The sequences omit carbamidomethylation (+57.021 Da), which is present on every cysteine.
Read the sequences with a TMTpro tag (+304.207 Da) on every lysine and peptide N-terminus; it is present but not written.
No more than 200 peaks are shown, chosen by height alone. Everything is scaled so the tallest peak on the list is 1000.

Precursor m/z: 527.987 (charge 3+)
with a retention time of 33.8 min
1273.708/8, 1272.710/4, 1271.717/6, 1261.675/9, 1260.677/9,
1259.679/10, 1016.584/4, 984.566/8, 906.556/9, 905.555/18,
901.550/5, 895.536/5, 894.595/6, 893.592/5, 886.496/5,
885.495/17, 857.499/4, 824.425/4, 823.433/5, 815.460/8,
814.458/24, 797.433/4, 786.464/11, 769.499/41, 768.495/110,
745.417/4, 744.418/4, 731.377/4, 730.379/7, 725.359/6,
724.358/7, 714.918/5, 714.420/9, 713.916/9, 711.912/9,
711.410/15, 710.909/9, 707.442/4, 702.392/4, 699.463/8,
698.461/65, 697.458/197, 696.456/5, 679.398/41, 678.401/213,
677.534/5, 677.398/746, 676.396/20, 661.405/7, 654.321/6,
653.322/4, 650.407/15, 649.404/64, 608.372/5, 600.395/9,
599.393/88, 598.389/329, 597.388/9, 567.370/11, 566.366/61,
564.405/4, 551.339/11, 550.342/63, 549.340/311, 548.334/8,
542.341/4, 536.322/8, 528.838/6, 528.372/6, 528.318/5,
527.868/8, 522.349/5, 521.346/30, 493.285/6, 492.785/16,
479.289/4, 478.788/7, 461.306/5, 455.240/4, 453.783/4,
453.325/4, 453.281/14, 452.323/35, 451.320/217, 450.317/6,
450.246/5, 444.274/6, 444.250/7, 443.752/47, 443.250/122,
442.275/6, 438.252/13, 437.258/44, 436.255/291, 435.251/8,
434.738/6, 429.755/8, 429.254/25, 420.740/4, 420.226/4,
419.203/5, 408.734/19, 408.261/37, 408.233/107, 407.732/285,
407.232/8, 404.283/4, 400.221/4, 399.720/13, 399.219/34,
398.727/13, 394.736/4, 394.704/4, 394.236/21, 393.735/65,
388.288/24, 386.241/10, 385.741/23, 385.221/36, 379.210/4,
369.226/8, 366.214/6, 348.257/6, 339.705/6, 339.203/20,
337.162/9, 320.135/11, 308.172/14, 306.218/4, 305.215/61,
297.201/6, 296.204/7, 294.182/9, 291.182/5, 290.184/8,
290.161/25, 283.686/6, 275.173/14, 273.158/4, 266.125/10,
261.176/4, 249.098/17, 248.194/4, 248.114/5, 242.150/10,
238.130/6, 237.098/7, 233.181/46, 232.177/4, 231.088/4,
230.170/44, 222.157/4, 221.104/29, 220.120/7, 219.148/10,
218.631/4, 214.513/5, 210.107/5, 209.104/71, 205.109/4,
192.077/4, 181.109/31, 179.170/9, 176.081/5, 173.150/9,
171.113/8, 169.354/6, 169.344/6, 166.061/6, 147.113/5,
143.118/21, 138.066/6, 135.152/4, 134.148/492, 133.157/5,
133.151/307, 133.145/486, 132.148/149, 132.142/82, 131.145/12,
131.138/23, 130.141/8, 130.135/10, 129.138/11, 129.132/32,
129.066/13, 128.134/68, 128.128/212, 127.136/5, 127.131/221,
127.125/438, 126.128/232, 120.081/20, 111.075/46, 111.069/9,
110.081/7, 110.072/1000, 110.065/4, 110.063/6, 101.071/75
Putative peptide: MIQHAVFK - 99%
Elemental formula: C61[13C]14H122N14[15N]4O16S
Calculated monoisotopic mass: 1580.9358 Da
Protein: Signal recognition particle subunit SRP54 (SRP54, P61011)
Order not shown by the fragments: none
Assignments: imm. Q 101.071, imm. H 110.072, imm. H 13C 111.075, imm. F 120.081, tag reporter 126.128, tag reporter 127.125, tag reporter 127.131, tag reporter 127.136, tag reporter 128.128, tag reporter 128.134, tag reporter 129.132, tag reporter 129.138, tag reporter 130.135, tag reporter 130.141, tag reporter 131.138, tag reporter 131.145, tag reporter 132.142, tag reporter 132.148, tag reporter 133.145, tag reporter 133.151, tag reporter 133.157, tag reporter 134.148, tag reporter 135.152, int. AV-CO 143.118, int. AV 171.113, int. HA-CO 181.109, int. HA 209.104, int. HA 13C 210.107, int. QH-CO 238.130, int. IQ 242.150, int. QH 266.125, y2-NH3++ 291.182, cleaved tag 305.215, cleaved tag 13C 306.218, int. HAV 308.172, int. QHA 337.162, int. IQH 379.210, b4-H2O++ 398.727, b4-NH3++ 399.219, b4-NH3++ 13C 399.720, b4-NH3++ 13C2 400.221, b4++ 407.732, b4++ 13C 408.233, a1 408.261, b4++ 13C2 408.734, b5-NH3++ 434.738, b1 436.255, b1 13C 437.258, b5++ 443.250, b5++ 13C 443.752, b5++ 13C2 444.250, int. IQHA 450.246, y1 451.320, y1 13C 452.323, y5++ 453.281, y1 13C2 453.325, y5++ 13C 453.783, int. HAVF 455.240, b6++ 492.785, b6++ 13C 493.285, a2 521.346, a2 13C 522.349, b2 549.340, b2 13C 550.342, y2 598.389, y2 13C 599.393, y2 13C2 600.395, a3 649.404, a3 13C 650.407, b3 677.398, b3 13C 678.401, y3 697.458, y3 13C 698.461, y3 13C2 699.463, y4 768.495, y4 13C 769.499, a4 786.464, b4-NH3 797.433, b4 814.458, b4 13C 815.460, a5 857.499, b5 885.495, b5 13C 886.496, y5 905.555, y5 13C 906.556, b6 984.566, y6-NH3 1016.584

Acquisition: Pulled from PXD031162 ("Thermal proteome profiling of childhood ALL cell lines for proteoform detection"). The sample was prepared from Homo sapiens. Recorded for this sample: material: cells; health: childhood B cell precursor acute lymphoblastic leukemia; extract: soluble protein after heat treatment; fraction: 57. The digesting enzyme was trypsin. Instrument = Q Exactive HF; fragmentation = HCD.